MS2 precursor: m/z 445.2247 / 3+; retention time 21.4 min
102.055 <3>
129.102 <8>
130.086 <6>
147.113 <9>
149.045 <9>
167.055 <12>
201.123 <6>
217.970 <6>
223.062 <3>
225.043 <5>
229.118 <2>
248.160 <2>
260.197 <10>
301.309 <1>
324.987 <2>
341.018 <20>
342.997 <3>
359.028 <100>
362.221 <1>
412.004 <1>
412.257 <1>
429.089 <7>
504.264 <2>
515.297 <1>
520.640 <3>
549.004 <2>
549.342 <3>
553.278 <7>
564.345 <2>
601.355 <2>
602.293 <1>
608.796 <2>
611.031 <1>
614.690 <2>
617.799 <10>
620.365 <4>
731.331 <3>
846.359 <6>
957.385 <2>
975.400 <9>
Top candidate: VEGRVSSDEDLK, probability 90%
Chemical formula: C54H92N16O23
Error: +0.1 ppm
Matched intensity: 23%
Cleavages seen: 5 of 11
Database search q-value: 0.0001
Protein match: Sorting nexin-5 (Snx5, Q9D8U8)
Fragment matches: 147.113: y1+, 260.197: y2+, 504.264: y4+, 553.278: y10++, 617.799: y11++, 229.118: b2+, 129.102: y1-H2O+, 130.086: y1-NH3+, 608.796: y11-H2O++, 201.123: a2+, 102.055: imm E

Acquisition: The biological material was derived from Mus musculus. Sample conditions: strain: C57BL/10J; extract: SDS lysate, MED FASP LysC and trypsin digest. Enzymatic digestion was performed using trypsin. How were the spectra acquired? On Q Exactive HF, using HCD.